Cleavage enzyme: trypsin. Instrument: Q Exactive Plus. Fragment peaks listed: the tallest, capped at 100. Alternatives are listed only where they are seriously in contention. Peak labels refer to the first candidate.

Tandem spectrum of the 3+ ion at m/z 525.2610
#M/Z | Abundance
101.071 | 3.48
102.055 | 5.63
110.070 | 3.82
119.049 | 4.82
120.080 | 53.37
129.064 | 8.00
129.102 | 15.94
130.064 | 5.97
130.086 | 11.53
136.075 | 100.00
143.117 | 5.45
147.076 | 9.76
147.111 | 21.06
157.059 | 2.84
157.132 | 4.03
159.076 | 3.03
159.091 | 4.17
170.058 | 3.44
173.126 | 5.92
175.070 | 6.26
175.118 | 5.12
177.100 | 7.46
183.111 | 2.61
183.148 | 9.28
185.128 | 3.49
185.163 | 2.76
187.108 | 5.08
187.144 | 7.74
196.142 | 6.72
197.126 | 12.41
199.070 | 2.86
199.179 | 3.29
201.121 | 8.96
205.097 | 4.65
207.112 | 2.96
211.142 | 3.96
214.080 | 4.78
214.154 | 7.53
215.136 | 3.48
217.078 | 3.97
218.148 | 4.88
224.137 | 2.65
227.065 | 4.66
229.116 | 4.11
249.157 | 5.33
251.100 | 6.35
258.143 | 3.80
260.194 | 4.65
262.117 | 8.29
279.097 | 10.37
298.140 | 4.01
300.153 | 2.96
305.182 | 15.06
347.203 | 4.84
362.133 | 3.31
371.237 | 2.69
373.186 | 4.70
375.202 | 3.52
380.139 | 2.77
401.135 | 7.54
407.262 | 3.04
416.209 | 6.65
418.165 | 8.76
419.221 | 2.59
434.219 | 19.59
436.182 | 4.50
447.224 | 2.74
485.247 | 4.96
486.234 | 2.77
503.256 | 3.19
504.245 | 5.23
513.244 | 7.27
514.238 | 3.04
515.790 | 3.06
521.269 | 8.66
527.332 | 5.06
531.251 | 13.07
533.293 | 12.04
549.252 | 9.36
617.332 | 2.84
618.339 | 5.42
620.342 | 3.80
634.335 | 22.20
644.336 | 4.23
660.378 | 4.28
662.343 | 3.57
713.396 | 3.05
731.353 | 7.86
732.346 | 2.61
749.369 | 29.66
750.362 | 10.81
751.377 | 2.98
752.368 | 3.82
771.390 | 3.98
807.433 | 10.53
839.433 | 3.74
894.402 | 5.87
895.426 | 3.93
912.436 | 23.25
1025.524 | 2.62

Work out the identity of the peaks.
imm Y: 136.08
imm F: 120.08
y7: 749.37
y8: 912.44
y6: 634.34
y1: 147.11
y4: 434.22
y1-H2O: 129.10
y3: 305.18
b6-H2O: 531.25
y5: 533.29
y1-NH3: 130.09
YD internal: 279.10
a2: 147.08
y2-NH3: 201.12
b5-H2O: 418.17
GFG internal: 262.12
y7-H2O: 731.35
GF-CO internal: 177.10
y4-H2O: 416.21
YD-CO internal: 251.10
b2: 175.07
imm E: 102.06
y2: 218.15
b3-H2O: 214.08
GF internal: 205.10
b5: 436.18
b7-H2O: 644.34
VE internal: 229.12
y5-H2O^2: 258.14
b7: 662.34
GFGL internal: 375.20
SA internal: 159.08
b2-H2O: 157.06
y9: 1025.52
y7-NH3: 732.35

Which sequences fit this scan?
SSGFGLIYDTVESAK (prob. 99%)

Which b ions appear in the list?
b2, b5 and b7.

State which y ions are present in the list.
y1, y2, y3, y4, y5, y6, y7, y8 and y9.

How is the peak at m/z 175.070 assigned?
You are looking at b2 at m/z 175.070, which corresponds to the first 2 residues (SS), charge 1+.

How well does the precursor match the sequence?
Since the calculated m/z is 525.2630, the error works out to -3.8 ppm.